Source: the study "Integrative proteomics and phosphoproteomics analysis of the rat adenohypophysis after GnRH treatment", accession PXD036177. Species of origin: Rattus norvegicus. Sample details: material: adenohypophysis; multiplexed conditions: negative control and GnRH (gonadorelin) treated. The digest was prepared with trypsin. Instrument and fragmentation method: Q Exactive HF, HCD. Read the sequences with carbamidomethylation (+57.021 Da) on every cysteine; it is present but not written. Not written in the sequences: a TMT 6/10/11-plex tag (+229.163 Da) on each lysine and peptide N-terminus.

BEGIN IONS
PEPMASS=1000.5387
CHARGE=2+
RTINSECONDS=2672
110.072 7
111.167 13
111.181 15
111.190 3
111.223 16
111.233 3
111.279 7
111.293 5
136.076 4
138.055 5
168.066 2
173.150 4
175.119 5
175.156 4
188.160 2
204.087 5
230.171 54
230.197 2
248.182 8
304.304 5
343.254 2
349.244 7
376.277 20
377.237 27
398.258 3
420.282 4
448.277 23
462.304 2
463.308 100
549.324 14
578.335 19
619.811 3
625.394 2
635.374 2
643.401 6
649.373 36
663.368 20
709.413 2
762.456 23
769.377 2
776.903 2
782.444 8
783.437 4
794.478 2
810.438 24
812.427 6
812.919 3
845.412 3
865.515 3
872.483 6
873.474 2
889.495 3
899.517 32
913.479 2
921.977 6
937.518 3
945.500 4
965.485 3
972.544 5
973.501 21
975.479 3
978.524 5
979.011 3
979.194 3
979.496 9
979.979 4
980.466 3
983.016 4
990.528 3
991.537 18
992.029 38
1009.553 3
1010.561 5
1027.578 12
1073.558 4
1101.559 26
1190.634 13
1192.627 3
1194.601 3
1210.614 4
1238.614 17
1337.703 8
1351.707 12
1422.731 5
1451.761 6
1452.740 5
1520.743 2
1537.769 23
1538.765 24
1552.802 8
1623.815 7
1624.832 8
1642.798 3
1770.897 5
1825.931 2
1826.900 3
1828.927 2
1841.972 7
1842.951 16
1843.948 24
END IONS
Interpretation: FATNFYQHLADSK, probability 99%
Precursor mass error: +3.0 ppm | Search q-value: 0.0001 | Neutral mass: 1999.063 Da | Order taken from the database: none
Fragment annotation:
| m/z | ion |
|---|---|
| 110.072 | Imm-H |
| 136.076 | Imm-Y |
| 230.171 | whole tag |
| 349.244 | a1 |
| 376.277 | y1 |
| 377.237 | b1 |
| 420.282 | a2 |
| 448.277 | b2 |
| 463.308 | y2 |
| 549.324 | b3 |
| 578.335 | y3 |
| 619.811 | b8(2+) |
| 635.374 | a4 |
| 649.373 | y4 |
| 663.368 | b4 |
| 762.456 | y5 |
| 776.903 | y11(2+) |
| 782.444 | a5 |
| 810.438 | b5 |
| 812.427 | y12(2+) |
| 899.517 | y6 |
| 945.500 | a6 |
| 973.501 | b6 |
| 991.537 | parent-H2O(2+) |
| 992.029 | parent-NH3(2+) |
| 1027.578 | y7 |
| 1073.558 | a7 |
| 1101.559 | b7 |
| 1190.634 | y8 |
| 1238.614 | b8 |
| 1337.703 | y9 |
| 1351.707 | b9 |
| 1422.731 | b10 |
| 1451.761 | y10 |
| 1520.743 | b11-NH3 |
| 1537.769 | b11 |
| 1538.765 | b11 iso1 |
| 1552.802 | y11 |